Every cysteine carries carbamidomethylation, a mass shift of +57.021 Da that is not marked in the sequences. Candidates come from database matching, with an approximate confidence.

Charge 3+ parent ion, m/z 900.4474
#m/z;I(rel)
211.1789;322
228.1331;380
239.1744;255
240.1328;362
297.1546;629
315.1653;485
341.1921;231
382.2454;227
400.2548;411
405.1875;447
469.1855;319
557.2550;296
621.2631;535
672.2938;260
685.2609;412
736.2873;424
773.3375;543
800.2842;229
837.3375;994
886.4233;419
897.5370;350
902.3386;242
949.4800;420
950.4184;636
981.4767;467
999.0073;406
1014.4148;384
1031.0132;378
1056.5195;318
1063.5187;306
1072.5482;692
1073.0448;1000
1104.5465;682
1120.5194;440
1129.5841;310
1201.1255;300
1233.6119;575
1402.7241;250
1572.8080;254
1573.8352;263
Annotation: 469.1855 is y3 +M(ox)M(ox)R | 685.2609 is y5 +TD | 800.2842 is y6 +D | 1014.4148 is y8 +LT | 228.1331 is b3 +GIG | 315.1653 is b4 +S | 1402.7241 is b13 | 1572.8080 is b15 +IG | 405.1875 is y3-CH4SO | 621.2631 is y5-CH4SO | 736.2873 is y6-CH4SO | 837.3375 is y7-CH4SO | 950.4184 is y8-CH4SO | 1120.5194 is y10-CH4SO | 1233.6119 is y11-CH4SO | 297.1546 is b4-H2O
Ranking:
#1 GIGSLFVTNDREIIGILTDTDM(ox)M(ox)R (high, 90%)
Mods: oxidation on M22 and oxidation on M23
Chemical formula: C114H191N31O40S2
Monoisotopic mass: 2698.3306 Da
Backbone bonds with an ion: 8 of 23
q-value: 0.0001
Protein match: CBS domain-containing protein (NITMOv2_1775, A0A0K2GB69)
Residues: 34-57
Organism: Nitrospira moscoviensis
Measured neutral mass: 2698.320 Da

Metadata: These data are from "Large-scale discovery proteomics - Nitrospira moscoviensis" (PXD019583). Source species: Nitrospira moscoviensis. Conditions of this sample: run type: fraction series; strain: M-1; genome: NZ_CP011801.1; material: cells; medium: NOB mineral salts medium with nitrite; setting: membrane bioreactor, steady state; extract: soluble protein fraction, high pH reversed-phase fractionated; fraction: high pH fraction 7. Proteolysis: trypsin. Mass spectrometer used: Q Exactive.